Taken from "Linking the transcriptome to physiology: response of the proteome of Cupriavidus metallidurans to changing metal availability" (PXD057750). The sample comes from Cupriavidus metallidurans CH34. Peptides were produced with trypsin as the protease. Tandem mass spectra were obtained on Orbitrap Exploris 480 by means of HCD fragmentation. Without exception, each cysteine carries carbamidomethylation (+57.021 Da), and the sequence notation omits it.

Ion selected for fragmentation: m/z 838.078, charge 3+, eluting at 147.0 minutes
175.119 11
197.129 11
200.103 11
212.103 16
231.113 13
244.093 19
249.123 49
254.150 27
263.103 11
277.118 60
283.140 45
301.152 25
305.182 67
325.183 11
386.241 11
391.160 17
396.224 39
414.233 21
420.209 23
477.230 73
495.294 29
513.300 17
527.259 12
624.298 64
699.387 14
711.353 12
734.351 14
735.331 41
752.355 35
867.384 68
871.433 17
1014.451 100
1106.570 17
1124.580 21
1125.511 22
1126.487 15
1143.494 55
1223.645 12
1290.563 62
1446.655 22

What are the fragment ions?
197.129 [PV internal] | 200.103 [b3] | 244.093 [DQ internal] | 249.123 [FE-CO internal] | 254.150 [GPV internal] | 263.103 [FD internal] | 277.118 [FE internal] | 283.140 [b4-H2O] | 301.152 [b4] | 305.182 [y3] | 386.241 [a5] | 391.160 [FDQ internal] | 396.224 [b5-H2O] | 414.233 [b5] | 420.209 [y4] | 477.230 [y5] | 495.294 [b6-H2O] | 513.300 [b6] | 624.298 [y6] | 699.387 [b7] | 734.351 [y7-H2O] | 735.331 [y7-NH3] | 752.355 [y7] | 867.384 [y8] | 1014.451 [y9] | 1106.570 [b12-NH3] | 1143.494 [y10] | 1290.563 [y11] | 1446.655 [y13]

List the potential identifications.
AAGTIVWNGPVGVFEFDQFGN[Deamidated]GTK (prob. 99%)

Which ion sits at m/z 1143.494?
Ion: y10. m/z: 1143.494. Corresponds to the last 10 residues (EFDQFGNGTK), charge 1+.